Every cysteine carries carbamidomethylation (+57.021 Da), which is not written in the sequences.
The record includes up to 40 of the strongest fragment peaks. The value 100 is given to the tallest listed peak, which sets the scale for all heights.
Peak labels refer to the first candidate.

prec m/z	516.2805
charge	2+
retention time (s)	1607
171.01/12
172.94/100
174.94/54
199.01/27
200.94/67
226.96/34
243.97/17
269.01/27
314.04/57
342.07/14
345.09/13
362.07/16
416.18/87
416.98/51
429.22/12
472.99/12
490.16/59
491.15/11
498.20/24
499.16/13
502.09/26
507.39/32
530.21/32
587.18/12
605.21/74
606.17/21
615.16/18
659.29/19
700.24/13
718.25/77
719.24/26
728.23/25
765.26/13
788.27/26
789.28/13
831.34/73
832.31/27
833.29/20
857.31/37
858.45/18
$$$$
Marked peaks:
174.94	y1
226.96	b2-NH3
243.97	b2
345.09	a3
429.22	b7++
502.09	b4
507.39	precursor-H2O++
530.21	y4
587.18	a5
615.16	b5
659.29	y5
700.24	a6
728.23	b6
788.27	y6
789.28	y6 isotope
857.31	b7
858.45	b7 isotope
Shortlist:
1) SREELIER	99%
Precursor error: +5.5 ppm | Intensity explained: 31% | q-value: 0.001 | Protein match: Ion-translocating oxidoreductase complex subunit C (rsxC, P77611) | Residues: 131-138 | Organism: Escherichia coli | Precursor neutral mass: 1030.546 Da

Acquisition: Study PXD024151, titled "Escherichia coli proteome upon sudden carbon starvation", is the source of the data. Sampled organism(s): Escherichia coli. The sample: material: cells. The sample was digested using trypsin. For these measurements the instrument was LTQ Orbitrap Elite and fragmentation was done by CID. Fragment masses are of low resolution, good to about 0.5 m/z.